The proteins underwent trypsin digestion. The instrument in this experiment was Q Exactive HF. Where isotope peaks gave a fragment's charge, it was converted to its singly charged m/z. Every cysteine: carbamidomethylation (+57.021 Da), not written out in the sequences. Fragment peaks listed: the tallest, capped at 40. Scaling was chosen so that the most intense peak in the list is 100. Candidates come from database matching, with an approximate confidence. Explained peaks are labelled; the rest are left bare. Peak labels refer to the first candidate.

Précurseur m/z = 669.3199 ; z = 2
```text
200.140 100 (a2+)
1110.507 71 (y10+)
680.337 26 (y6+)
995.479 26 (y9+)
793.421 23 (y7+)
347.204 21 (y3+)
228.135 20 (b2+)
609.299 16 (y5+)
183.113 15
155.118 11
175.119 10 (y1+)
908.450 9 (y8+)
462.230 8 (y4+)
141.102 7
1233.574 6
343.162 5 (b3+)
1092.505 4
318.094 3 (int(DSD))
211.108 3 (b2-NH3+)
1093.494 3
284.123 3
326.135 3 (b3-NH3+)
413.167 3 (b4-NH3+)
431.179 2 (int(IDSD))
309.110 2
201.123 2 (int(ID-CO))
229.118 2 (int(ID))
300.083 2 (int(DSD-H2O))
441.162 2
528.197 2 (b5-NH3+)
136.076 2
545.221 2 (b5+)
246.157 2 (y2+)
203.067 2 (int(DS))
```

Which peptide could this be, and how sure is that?
NIDSDLAFDTAR
Estimated confidence: confident, 99%
Close rivals: none

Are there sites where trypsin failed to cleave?
No site was missed.

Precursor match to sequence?
Theoretical m/z = 669.3202, thus error = -0.5 ppm.